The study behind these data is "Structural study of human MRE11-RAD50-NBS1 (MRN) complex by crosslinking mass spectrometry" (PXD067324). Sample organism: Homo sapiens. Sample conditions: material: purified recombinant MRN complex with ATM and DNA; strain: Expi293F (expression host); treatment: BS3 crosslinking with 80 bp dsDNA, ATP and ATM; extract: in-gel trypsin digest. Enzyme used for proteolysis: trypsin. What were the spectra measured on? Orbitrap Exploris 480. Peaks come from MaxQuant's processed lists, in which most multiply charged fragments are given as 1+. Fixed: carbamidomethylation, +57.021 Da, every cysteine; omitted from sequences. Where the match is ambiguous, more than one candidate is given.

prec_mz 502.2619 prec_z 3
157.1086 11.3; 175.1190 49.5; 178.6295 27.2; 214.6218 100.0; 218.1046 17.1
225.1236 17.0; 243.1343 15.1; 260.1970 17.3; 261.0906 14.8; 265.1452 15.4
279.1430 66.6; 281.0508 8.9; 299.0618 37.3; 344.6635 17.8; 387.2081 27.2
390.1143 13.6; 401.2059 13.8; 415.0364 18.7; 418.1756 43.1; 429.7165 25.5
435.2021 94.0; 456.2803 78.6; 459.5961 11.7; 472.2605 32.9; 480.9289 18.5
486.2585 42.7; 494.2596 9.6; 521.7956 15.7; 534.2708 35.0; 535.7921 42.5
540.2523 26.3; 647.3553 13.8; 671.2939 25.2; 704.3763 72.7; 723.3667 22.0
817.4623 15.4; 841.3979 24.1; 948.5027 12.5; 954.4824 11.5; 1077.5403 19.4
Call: RRDEMLGLVPM(diox)R (0.85)
Mods: dioxidation on M11; Calculated mass: 1503.7650 Da; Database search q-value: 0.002; Protein: DNA repair protein RAD50 (RAD50, Q92878); Residues: 725-736; Observed mass: 1503.764 Da; Order not shown by the fragments: P10-M11
Fragment annotation: 157.1086 b2²⁺; 175.1190 y1; 214.6218 b3²⁺; 218.1046 y3²⁺; 261.0906 int. EM; 279.1430 b4²⁺; 344.6635 b5²⁺; 401.2059 b6²⁺; 418.1756 y3-NH3; 429.7165 b7²⁺; 435.2021 y3; 486.2585 b8²⁺; 534.2708 y4; 535.7921 b9²⁺; 540.2523 b4-NH3; 647.3553 y5; 671.2939 b5-NH3; 704.3763 y6; 817.4623 y7; 841.3979 b7-NH3; 948.5027 y8; 954.4824 b8-NH3; 1077.5403 y9